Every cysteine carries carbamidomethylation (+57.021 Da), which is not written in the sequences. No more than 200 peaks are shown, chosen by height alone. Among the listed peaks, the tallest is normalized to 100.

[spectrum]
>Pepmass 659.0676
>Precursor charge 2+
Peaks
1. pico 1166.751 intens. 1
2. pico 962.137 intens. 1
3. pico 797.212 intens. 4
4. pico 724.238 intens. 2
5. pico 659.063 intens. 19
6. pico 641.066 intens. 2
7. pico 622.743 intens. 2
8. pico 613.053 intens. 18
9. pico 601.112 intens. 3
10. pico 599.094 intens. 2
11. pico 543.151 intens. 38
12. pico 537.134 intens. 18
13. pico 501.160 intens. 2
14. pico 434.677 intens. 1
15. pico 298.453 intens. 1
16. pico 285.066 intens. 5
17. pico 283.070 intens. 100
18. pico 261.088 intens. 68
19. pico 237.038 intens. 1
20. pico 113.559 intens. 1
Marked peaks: no ion series assigned
Peptide: unassigned

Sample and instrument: Biological source: Nitrososphaera viennensis EN76. Sample details: strain: EN76; material: cells; treatment: copper limitation (TETA chelator); time: 13 days; extract: TRIzol protein extract. Proteolytic enzyme: trypsin. What were the spectra measured on? Q Exactive Plus. Fragment m/z values are singly charged equivalents where a charge could be assigned, and as recorded otherwise.